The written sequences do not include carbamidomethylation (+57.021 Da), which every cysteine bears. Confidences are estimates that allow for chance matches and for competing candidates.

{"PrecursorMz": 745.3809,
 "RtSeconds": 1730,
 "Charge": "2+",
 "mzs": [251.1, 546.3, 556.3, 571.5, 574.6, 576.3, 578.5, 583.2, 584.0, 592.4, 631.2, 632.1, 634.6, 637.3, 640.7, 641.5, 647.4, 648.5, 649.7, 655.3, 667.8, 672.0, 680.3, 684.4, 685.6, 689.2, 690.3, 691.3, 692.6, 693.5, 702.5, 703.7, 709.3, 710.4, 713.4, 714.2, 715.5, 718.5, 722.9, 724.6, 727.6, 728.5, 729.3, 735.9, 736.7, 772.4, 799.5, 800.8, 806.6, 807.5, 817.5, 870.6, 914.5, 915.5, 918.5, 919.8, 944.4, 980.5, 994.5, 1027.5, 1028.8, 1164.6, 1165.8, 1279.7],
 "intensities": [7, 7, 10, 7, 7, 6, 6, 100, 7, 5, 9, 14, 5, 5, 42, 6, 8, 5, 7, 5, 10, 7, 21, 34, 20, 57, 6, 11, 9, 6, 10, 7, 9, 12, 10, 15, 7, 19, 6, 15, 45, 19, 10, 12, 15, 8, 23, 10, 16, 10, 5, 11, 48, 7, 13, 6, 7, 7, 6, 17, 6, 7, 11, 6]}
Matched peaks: 556.3 = y4, 684.4 = y5 +K, 799.5 = y6 +D, 914.5 = y7 +D, 1027.5 = y8 +I, 1164.6 = y9 +H, 583.2 = y9++, 1279.7 = y10 +D, 640.7 = y10++, 689.2 = y11++ +P, 576.3 = b5, 691.3 = b6 +D, 806.6 = b7 +D, 736.7 = precursor-H2O++, 685.6 = y5 13C, 807.5 = b7 13C, 915.5 = y7 13C
Candidates, best first:
1. IPDHIDDKYFAR: firm
Modifications: none
Chemical formula: C68H100N18O20
Precursor mass error: +7.5 ppm
Share of listed intensity explained: 48%
Bond coverage: 8 of 11
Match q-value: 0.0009
Neutral mass: 1488.747 Da

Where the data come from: Sample details: organism: Thraustochytrium sp; strain: ATCC 26185; material: cells; treatment: NaCl 0 g/L. Enzyme: trypsin. These are CID spectra. Fragment masses are of low resolution, good to about 0.5 m/z.